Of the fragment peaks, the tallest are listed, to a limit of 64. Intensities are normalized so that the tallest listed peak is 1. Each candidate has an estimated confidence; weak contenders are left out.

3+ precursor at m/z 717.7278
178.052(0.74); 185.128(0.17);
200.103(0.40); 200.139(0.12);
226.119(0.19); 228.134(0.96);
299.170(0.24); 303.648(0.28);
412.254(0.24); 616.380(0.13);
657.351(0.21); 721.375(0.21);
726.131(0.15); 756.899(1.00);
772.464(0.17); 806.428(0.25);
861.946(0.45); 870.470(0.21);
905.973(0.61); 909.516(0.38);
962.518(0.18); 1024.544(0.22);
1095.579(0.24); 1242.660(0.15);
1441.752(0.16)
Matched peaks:
ion	m/z
y6	616.380
y8 +GV	772.464
y10 +DH	1024.544
y11 +A	1095.579
y13^2 +AF	657.351
y14 +Q	1441.752
y14^2	721.375
y15^2 +A	756.899
y16^2 +V	806.428
y17^2 +Q	870.470
y18^2 +A	905.973
y19^2 +L	962.518
b3 +AGV	228.134
b5 +LA	412.254
b10	909.516
b13 +FAD	1242.660
y17-17^2	861.946
a3	200.139
int(LA)	185.128
int(AQ)	200.103
int(AQV)	299.170
What it could be:
* AGVLAQVAQAFADHGVSIAAVR (prob. 99%)
Modified residues: none | Calculated mass: 2150.1596 Da | Matched intensity: 83% | Order not fixed by the main ion series: A1-V3, G15-V16, S17-R22

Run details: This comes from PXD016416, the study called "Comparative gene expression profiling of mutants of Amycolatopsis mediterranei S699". Source organism: Amycolatopsis mediterranei S699. Recorded for this sample: material: cells. Proteolysis: trypsin. The instrument used was Q Exactive.